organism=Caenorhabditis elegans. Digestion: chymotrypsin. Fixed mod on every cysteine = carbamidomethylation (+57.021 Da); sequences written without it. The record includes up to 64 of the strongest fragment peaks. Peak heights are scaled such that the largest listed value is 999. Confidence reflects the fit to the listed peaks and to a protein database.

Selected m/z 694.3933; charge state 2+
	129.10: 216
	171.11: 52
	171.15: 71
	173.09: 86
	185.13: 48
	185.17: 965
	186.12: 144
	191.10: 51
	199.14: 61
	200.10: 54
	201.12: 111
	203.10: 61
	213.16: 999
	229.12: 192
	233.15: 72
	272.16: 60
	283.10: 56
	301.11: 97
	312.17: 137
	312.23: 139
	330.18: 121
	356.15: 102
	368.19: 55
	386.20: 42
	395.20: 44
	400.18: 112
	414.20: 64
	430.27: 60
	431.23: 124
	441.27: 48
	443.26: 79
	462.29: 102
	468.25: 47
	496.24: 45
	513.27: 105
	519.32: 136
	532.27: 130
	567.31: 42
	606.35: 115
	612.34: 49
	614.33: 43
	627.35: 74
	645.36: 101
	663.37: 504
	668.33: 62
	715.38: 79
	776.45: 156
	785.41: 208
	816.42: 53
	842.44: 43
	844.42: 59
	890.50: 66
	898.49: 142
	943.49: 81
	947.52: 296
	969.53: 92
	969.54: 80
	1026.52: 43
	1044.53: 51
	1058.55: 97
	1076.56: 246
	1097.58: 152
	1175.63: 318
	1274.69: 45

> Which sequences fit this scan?
IVVEGNIGSGKTTL
P(correct): 0.99
Lower-ranked matches: n/a

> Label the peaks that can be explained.
int(IG) 171.11, int(VV-CO) 171.15, a2 185.17, int(GK) 186.12, int(VV) 199.14, int(VE-CO) 201.12, int(TT) 203.10, b2 213.16, int(VE) 229.12, y2 233.15, int(EGN-H2O) 283.10, int(EGN) 301.11, b3 312.23, int(GSGK) 330.18, int(VEGN) 400.18, int(EGNI) 414.20, b4 441.27, y4 462.29, y5 519.32, y6 606.35, b6 612.34, y7-H2O 645.36, y7 663.37, y8 776.45, y9 890.50, y10 947.52, y11-H2O 1058.55, y11 1076.56, y12 1175.63, y13 1274.69

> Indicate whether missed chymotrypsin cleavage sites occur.
No, none.

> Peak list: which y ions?
y2, y4, y5, y6, y7, y8, y9, y10, y11, y12 and y13.

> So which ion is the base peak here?
The peak at m/z 213.16 comes from b2, that is, the first 2 residues (IV), charge 1+.